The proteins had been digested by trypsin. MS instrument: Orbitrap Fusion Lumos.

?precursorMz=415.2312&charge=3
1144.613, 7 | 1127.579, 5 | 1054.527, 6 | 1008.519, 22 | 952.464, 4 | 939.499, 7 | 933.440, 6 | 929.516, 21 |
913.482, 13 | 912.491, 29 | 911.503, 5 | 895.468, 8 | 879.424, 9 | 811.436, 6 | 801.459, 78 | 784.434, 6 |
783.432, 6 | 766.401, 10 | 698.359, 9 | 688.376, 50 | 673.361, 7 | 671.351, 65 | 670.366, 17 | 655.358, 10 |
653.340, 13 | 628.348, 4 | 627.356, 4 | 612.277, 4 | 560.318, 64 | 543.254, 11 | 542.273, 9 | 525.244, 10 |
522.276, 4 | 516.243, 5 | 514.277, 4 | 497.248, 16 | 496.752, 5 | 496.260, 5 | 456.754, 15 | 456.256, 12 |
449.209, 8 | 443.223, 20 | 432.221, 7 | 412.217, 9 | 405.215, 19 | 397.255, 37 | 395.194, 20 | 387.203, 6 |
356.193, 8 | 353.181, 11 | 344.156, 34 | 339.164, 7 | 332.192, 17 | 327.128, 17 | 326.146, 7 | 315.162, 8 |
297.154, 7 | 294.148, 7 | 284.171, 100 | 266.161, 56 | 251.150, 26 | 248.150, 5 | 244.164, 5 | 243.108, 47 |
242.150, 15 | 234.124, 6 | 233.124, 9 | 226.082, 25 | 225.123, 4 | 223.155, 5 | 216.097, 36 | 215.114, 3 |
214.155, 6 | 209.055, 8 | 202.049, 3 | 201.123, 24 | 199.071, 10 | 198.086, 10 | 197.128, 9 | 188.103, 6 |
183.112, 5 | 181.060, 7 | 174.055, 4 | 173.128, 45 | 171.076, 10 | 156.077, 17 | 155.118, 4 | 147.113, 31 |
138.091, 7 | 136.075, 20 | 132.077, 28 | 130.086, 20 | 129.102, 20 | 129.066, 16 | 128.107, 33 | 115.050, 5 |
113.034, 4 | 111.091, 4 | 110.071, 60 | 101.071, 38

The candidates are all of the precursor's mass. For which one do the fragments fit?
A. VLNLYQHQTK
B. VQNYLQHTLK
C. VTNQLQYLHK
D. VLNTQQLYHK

C, peptide VTNQLQYLHK.

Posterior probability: 99%
Annotated peaks:
284.171 → y2
801.459 → y6
671.351 → y5-NH3
560.318 → y4
110.071 → immonium H
266.161 → y2-H2O
688.376 → y5
243.108 → int. NQ
173.128 → a2
101.071 → immonium Q
397.255 → y3
216.097 → int. TN
344.156 → int. TNQ
147.113 → y1
912.491 → y7-NH3
251.150 → int. LH
201.123 → b2
929.516 → y7
130.086 → y1-NH3
443.223 → b4
136.075 → immonium Y
129.102 → y1-H2O
405.215 → int. LQY
242.150 → int. QL
456.754 → y7-NH3++
198.086 → int. TN-H2O
542.273 → int. QYLH
315.162 → b3
356.193 → int. NQL
1144.613 → y9
297.154 → b3-H2O
326.146 → int. TNQ-H2O
784.434 → y6-NH3
188.103 → int. TN-CO
214.155 → int. QL-CO
183.112 → b2-H2O
223.155 → int. LH-CO
1127.579 → y9-NH3
215.114 → int. NQ-CO